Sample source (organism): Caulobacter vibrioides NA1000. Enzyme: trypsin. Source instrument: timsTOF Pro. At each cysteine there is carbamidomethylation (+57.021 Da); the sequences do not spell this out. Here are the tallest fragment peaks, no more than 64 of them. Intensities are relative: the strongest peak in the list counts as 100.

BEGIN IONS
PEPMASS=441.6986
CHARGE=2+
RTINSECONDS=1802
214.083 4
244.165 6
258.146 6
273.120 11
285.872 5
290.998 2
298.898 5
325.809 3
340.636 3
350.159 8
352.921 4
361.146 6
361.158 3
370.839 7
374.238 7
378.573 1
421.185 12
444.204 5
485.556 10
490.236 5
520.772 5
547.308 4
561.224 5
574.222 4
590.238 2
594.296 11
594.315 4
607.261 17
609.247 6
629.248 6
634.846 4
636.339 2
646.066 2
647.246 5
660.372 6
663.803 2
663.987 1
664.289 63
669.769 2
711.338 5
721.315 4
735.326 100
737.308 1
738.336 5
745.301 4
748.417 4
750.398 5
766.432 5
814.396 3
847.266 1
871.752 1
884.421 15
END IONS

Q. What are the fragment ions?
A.
- 421.19: y3 +MDR
- 607.26: y4 +W
- 664.29: y5 +G
- 735.33: y6 +A
- 273.12: y2-NH3
- 590.24: y4-NH3
- 444.20: b4-H2O

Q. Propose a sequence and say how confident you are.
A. FAGWMDR
Probability: 99%

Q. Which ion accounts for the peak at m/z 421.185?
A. For m/z 421.185, the assignment is y3: the last 3 residues (MDR), charge 1+.

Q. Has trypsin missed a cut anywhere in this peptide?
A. Zero.

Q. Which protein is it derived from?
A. Signal peptide peptidase A (sppA, A0A0H3C8B4), residues 456 to 462.